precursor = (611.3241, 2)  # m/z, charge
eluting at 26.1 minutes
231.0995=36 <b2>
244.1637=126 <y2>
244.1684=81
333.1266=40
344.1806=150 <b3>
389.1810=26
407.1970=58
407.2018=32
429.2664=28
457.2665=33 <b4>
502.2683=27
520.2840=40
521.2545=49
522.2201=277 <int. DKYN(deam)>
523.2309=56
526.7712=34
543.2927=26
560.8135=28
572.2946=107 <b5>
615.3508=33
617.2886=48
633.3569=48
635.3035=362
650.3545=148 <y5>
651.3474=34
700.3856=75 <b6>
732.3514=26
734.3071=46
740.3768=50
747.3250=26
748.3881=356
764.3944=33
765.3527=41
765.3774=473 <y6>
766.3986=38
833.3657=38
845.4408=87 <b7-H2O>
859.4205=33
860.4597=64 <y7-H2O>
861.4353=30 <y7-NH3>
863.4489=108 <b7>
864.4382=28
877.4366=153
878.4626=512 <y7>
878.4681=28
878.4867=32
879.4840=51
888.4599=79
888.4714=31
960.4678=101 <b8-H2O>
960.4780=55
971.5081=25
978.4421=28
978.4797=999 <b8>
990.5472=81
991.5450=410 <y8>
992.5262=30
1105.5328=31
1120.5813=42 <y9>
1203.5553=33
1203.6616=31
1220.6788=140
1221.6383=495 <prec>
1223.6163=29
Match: TEIIDKYN(deam)PK
Match confidence: 0.99
Modified residues: deamidation on N8; Formula: C55H88N12O19; Precursor error: +3.9 ppm; Share of listed intensity explained: 62%; Protein: RHS repeat-associated core domain-containing protein (D1632_15395, A0A3M7L9P9); Species: Chryseobacterium nematophagum

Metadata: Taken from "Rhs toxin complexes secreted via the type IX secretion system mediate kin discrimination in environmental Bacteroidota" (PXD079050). The sample derives from Chryseobacterium nematophagum. Recorded for this sample: material: culture supernatant (secreted proteins); genotype: wild type; time: overnight culture; extract: TCA precipitation. Digestion of the proteins employed trypsin. Instrument: timsTOF HT.